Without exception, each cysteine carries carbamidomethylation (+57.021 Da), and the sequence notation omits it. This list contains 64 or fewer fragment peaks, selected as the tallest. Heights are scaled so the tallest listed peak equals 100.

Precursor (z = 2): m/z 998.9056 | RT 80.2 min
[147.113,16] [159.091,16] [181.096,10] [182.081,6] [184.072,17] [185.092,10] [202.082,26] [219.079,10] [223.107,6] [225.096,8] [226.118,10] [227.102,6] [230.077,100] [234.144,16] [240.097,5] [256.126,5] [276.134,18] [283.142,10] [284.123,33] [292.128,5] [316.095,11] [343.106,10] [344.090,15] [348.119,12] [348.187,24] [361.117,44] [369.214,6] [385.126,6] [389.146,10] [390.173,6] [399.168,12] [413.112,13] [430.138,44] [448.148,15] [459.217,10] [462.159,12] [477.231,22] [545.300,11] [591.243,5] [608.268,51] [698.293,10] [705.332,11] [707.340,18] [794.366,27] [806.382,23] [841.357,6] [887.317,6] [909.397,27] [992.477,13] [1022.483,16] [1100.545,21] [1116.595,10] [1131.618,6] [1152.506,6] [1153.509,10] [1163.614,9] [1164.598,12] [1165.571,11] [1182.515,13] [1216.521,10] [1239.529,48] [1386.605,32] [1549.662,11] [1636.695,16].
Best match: NDMSYFGCLDSVMENSK (near certain, 99%)
Mods: only the fixed ones; Precursor error: -2.3 ppm; Bonds covered: 15 of 16; From protein: Talin-1 (TLN1, Q9Y490); Position in protein: 1385-1401; Order not shown by the fragments: N1-D2
What each peak is: y1 (147.11), a2 (202.08), int. MS (219.08), b2 (230.08), y2 (234.14), b3-H2O (343.11), b3-NH3 (344.09), y3 (348.19), b3 (361.12), int. CLD (389.15), b4-H2O (430.14), b4 (448.15), y4-H2O (459.22), y4 (477.23), y5-NH3 (591.24), y5 (608.27), y6 (707.34), y7 (794.37), y8 (909.40), y9 (1022.48), y10 (1182.52), y11 (1239.53), y12 (1386.61), y13 (1549.66), y14 (1636.70)

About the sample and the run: Sample species: Homo sapiens. The technique used to fragment the peptides was HCD.